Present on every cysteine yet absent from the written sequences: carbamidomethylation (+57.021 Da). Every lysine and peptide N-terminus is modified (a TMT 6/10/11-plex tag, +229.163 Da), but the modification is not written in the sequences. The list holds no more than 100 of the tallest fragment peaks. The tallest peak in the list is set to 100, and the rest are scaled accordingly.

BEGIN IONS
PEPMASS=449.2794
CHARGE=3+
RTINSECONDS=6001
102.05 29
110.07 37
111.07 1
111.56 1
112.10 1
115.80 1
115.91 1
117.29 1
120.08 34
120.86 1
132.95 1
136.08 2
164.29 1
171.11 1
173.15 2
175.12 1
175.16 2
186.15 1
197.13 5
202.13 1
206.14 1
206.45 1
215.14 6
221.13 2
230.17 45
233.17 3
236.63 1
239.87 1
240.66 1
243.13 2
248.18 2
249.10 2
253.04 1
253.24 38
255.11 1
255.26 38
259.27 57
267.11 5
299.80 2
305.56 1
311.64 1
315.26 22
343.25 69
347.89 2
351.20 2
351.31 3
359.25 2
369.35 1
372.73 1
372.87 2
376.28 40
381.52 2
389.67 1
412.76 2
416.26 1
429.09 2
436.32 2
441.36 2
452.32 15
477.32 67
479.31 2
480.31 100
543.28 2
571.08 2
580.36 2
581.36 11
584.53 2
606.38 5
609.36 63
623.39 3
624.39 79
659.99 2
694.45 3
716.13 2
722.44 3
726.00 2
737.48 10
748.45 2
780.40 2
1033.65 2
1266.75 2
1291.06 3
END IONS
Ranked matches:
#1 LHEIFTK - 95%
Backbone bonds with an ion: 6 of 6
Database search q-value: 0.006
Species: Mytilus galloprovincialis
Stretches of unproven order: none
Peak assignments: 102.05 is immonium E, 110.07 is immonium H, 120.08 is immonium F, 215.14 is internal-EI-CO, 230.17 is intact tag, 240.66 is b(2)^2+, 243.13 is internal-EI, 249.10 is internal-HE-H2O, 267.11 is internal-HE, 315.26 is a(1), 343.25 is b(1), 359.25 is y(1)-NH3, 376.28 is y(1), 452.32 is a(2), 477.32 is y(2), 480.31 is b(2), 581.36 is a(3), 606.38 is y(3)-H2O, 609.36 is b(3), 624.39 is y(3), 694.45 is a(4), 722.44 is b(4), 737.48 is y(4)

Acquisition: The analysed material came from Mytilus galloprovincialis. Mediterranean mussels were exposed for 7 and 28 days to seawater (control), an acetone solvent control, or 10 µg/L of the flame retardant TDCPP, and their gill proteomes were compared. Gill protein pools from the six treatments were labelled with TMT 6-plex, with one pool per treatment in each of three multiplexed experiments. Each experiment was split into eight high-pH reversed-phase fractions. The sample: run type: fraction series; material: gills; mixed conditions: control, solvent control (acetone) and TDCPP 10 µg/L at 7 and 28 days; extract: high pH reversed-phase peptide fraction; fraction: fraction 7. Cleavage enzyme: trypsin. Run on LTQ Orbitrap Elite.